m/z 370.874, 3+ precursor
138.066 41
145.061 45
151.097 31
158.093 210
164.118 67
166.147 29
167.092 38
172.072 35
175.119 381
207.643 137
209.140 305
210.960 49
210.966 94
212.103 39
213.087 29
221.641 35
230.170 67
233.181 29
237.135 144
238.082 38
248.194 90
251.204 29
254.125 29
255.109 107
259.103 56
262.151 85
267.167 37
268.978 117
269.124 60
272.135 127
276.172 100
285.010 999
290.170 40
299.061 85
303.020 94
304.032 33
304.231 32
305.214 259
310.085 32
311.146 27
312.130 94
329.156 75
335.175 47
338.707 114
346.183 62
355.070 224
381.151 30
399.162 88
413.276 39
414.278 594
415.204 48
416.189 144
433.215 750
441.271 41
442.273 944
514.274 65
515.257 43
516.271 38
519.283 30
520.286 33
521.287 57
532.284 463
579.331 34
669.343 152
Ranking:
- [+304.2071]-HHVSGNR (99%)
Share of listed intensity explained: 60% | Cleavages seen: 5 of 6 | Protein match: Mitochondrial peptide methionine sulfoxide reductase (Msra, Q923M1) | Residues: 48-54 | Order not fixed by the main ion series: G5-N6
Peaks accounted for:
145.061 internal SG
158.093 y1-NH3
172.072 internal GN
175.119 y1
209.140 internal HV-CO
221.641 b1²⁺
237.135 internal HV
259.103 internal SGN
272.135 y2-NH3
290.170 b2²⁺
305.214 whole tag
329.156 y3-NH3
335.175 y6²⁺
346.183 y3
414.278 a1
415.204 y4-H2O
416.189 y4-NH3
433.215 y4
442.273 b1
514.274 y5-H2O
515.257 y5-NH3
532.284 y5
579.331 b2
669.343 y6

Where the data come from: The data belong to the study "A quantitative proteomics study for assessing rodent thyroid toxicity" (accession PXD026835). Sample from Rattus norvegicus. Male Wistar rats were fed the direct thyroid toxicant propylthiouracil or the indirect toxicant phenytoin at two doses for 2 or 4 weeks, or 4 weeks plus 2 weeks recovery, with vehicle-diet controls, to study thyroid toxicity by multi-omics. Liver and thyroid proteomes were measured in TMTpro 16-plex mixes, each combining treatment groups, controls and a pooled reference. The runs here are the two fractions of one liver TMT mix. Sample conditions: strain: Wistar (RjHan:WI), male; material: liver; fraction: 2. Proteins were subjected to digestion with trypsin. The instrument was Q Exactive HF, and the fragmentation method was HCD.